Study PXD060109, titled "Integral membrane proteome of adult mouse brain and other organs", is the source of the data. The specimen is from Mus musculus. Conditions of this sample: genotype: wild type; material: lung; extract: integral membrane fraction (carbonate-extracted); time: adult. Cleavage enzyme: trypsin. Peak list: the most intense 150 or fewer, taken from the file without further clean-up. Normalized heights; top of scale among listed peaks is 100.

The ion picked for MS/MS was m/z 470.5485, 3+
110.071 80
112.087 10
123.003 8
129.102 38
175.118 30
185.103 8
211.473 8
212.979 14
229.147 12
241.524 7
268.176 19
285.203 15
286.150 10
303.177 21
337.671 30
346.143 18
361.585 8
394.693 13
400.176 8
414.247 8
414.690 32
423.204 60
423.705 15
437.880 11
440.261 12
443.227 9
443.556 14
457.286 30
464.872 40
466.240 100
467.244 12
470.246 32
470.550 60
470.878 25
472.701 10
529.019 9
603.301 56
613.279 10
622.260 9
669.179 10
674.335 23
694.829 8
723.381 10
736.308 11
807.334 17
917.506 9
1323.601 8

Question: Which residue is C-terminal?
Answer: R, arginine.

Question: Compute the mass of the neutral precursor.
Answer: 1408.624 Da; that is (m/z − 1.00728) times 3.

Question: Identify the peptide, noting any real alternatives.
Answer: KREC(triox)GNAHYQR
Confidence: good, 90%
Other possibilities: -

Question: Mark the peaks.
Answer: y3+ 466.240; imm H 110.071; y7++ 423.204; p+++ 470.550; y4+ 603.301; p-NH3+++ 464.872; y7-NH3++ 414.690; y5++ 337.671; y1+ 175.118; y5+ 674.335; y2+ 303.177; b2-NH3+ 268.176; b7+ 807.334; b2+ 285.203; y7++ iso1 423.705; y6++ 394.693; y3+ iso1 467.244; b6+ 736.308; imm R-NH3 112.087; b8++ 472.701; y2-NH3+ 286.150; b5+ 622.260; b3+ 414.247

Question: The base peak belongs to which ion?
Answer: You are looking at y3+ at m/z 466.240, which corresponds to the last 3 residues (YQR), charge 1+.

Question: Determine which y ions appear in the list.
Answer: y1, y2, y3, y4, y5, y6 and y7.

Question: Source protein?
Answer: Peptidyl-prolyl cis-trans isomerase FKBP8 (Fkbp8, O35465), residues 214 to 224.

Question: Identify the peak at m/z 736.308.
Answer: Peak at m/z 736.308, assigned b6+: the first 6 residues (KRECGN), charge 1+.